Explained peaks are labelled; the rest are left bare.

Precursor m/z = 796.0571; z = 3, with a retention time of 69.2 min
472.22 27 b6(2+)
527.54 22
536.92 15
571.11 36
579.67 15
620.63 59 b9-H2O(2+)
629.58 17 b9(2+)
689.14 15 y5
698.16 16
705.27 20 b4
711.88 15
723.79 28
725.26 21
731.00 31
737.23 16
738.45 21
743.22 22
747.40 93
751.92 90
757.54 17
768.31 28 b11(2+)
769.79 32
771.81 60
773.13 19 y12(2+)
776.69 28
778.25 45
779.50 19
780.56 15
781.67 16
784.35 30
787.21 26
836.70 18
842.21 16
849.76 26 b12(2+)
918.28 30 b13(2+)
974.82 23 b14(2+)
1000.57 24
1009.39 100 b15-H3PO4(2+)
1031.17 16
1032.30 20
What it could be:
1. [+229.1629]-YLQAHTQSVYNYHLS[+79.9663]PR: 0.99
Share of listed intensity explained: 31%
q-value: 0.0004
Source protein: ETS domain-containing transcription factor ERF (Erf, P70459)
Position in protein: 313-329
Taxon: Mus musculus
Measured neutral mass: 2385.149 Da

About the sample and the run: Sample origin: Mus musculus. Sample conditions: strain: Collaborative Cross strains (mixed in multiplex); material: liver; treatment: fasted 6 hours; extract: Fe-NTA phosphopeptide enrichment; multiplexed samples: male and female mice of 58 Collaborative Cross strains plus pooled reference. Protease for the digest: trypsin. Acquired with CID fragmentation. Expect fragment mass errors of up to 0.5 m/z.